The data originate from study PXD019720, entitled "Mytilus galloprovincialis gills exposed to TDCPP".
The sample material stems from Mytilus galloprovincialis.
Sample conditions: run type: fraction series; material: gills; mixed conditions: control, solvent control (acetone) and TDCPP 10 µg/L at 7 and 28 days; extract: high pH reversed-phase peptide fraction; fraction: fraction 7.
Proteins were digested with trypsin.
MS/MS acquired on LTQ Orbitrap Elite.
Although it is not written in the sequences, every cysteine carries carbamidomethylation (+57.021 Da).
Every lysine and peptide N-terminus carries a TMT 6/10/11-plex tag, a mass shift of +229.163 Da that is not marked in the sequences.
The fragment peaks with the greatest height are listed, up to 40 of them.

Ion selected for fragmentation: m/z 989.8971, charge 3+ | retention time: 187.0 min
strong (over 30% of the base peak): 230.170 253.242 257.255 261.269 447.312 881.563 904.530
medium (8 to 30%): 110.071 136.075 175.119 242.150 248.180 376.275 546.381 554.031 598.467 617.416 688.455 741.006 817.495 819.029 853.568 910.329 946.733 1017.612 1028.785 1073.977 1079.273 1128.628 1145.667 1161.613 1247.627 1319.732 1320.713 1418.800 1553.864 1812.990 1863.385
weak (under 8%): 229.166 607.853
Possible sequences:
1) FFKPPEDVYLQQLSEAAVAK: 0.99
Modified residues: only the fixed ones; Formula: C131[13C]12H222N27[15N]3O37; Matched intensity: 45%; Cleavages seen: 12 of 19; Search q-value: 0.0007
Peak annotations: 136.08 (imm Y); 230.17 (intact tag); 242.15 (internal AAV); 376.28 (y_1+); 447.31 (y_2+); 546.38 (y_3+); 617.42 (y_4+); 688.46 (y_5+); 817.50 (y_6+); 853.57 (a_3+); 881.56 (b_3+); 904.53 (y_7+); 1017.61 (y_8+); 1145.67 (y_9+); 1319.73 (b_7+); 1418.80 (b_8+)